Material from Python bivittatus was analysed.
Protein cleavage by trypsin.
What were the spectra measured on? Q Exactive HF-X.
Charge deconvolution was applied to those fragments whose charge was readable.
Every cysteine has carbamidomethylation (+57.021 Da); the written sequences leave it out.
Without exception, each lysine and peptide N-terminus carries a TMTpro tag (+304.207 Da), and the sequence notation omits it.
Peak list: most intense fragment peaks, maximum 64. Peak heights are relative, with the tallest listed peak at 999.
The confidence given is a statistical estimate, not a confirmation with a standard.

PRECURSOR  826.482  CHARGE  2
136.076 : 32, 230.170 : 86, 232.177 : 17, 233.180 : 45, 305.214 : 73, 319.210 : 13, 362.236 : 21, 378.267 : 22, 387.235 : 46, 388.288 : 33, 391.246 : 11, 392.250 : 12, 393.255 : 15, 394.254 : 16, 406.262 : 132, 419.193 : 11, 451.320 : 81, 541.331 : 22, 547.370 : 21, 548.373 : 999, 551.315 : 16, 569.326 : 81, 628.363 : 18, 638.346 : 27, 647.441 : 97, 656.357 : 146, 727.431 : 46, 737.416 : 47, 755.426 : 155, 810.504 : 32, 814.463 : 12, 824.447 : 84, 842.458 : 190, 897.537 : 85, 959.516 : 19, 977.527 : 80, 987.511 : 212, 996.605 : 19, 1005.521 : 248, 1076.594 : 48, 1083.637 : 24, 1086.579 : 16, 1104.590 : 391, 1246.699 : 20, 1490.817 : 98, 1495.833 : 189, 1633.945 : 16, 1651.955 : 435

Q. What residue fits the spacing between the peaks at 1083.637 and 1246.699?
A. Observed 163.062, residue mass 163.063, matched to tyrosine (Y).

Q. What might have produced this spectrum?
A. TYSVSYVPK
Reliability: 99%

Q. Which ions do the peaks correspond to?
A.
136.076	imm. Y
305.214	intact tag
378.267	a1
406.262	b1
451.320	y1
541.331	a2
548.373	y2
551.315	b2-H2O
569.326	b2
628.363	a3
638.346	b3-H2O
647.441	y3
656.357	b3
727.431	a4
737.416	b4-H2O
755.426	b4
810.504	y4
814.463	a5
824.447	b5-H2O
842.458	b5
897.537	y5
977.527	a6
987.511	b6-H2O
996.605	y6
1005.521	b6
1076.594	a7
1083.637	y7
1086.579	b7-H2O
1104.590	b7
1246.699	y8
1651.955	parent

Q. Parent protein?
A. Filamin-C (FLNC, A0A9F5IMK9), residues 338 to 346.

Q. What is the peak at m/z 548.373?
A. For m/z 548.373, the assignment is y2: the last 2 residues (PK), charge 1+.

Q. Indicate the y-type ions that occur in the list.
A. y1, y2, y3, y4, y5, y6, y7 and y8.

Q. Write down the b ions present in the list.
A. b1, b2, b3, b4, b5, b6 and b7.